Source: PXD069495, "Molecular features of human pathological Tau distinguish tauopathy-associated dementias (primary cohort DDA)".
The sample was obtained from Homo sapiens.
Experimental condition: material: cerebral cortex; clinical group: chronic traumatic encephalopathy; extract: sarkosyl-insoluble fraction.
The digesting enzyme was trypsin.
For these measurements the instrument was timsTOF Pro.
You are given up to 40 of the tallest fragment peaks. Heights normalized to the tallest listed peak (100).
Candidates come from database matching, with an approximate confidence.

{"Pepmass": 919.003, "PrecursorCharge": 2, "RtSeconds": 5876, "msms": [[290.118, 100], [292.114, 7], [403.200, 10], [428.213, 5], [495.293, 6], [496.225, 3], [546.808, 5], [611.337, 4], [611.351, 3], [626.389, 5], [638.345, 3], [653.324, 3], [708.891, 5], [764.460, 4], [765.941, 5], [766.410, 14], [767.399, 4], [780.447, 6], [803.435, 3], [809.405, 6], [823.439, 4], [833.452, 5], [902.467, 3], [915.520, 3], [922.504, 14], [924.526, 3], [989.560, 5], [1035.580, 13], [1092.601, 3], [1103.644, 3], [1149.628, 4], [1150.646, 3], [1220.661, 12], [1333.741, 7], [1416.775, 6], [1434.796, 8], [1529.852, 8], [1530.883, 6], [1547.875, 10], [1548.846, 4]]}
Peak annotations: y2+ +PC(pam) = 290.118, y3+ +I = 403.200, b5+ = 428.213, b7+ +PL = 638.345, b8+ +Q = 766.410, b9+ +G = 823.439, b10+ +V = 922.504, b11+ +L = 1035.580, b12+ +G = 1092.601, b13+ +G = 1149.628, b14+ +A = 1220.661, b15+ +L = 1333.741, b16+ +T = 1434.796, b17+ +I = 1547.875, b16-H2O+ = 1416.775, b17-H2O+ = 1529.852, internal PLQGV = 495.293
ID: IAGDAPLQGVLGGALTIPC(pam) (confidence 0.99)
Calculated monoisotopic mass: 1835.9815 Da
Explained intensity: 70%
Bonds covered: 12 of 18
Protein's organism: Homo sapiens
Peptide ends: one end was not made by the enzyme